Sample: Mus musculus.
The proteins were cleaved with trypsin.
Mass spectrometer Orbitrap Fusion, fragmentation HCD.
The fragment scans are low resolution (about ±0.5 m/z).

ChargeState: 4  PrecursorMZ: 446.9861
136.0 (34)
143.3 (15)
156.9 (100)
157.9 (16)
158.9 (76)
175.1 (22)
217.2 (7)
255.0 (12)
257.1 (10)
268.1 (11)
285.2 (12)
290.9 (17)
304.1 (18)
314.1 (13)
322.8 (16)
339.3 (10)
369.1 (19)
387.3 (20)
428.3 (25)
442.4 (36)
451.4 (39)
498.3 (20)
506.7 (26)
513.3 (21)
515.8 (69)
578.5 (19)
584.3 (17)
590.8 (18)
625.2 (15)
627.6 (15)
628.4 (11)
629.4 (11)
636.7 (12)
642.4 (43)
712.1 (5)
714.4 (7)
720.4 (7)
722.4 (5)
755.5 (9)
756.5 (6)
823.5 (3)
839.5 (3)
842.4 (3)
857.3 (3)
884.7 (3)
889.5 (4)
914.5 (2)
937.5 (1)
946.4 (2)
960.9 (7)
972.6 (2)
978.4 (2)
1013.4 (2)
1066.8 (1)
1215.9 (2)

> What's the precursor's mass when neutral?
The expression (m/z − 1.00728) × 4 evaluates to 1783.915 Da.

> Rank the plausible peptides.
QRVEELEQELARER
Chance of being right: 0.99
Alternatives: n/a

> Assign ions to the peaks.
b2++ = 143.3; y1 = 175.1; a2 or b4++ = 257.1; b2-NH3 = 268.1; b2 = 285.2; y2 = 304.1; y5++ = 322.8; y6++ = 387.3; y7++ = 451.4; b8++ or y8-H2O++ = 506.7; b4 = 513.3; y8++ = 515.8; b5-NH3 = 625.2; y10++ = 636.7; b5 = 642.4; b6 or y6-H2O = 755.5

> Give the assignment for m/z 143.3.
At m/z 143.3: b2++, corresponding to the first 2 residues (QR), charge 2+.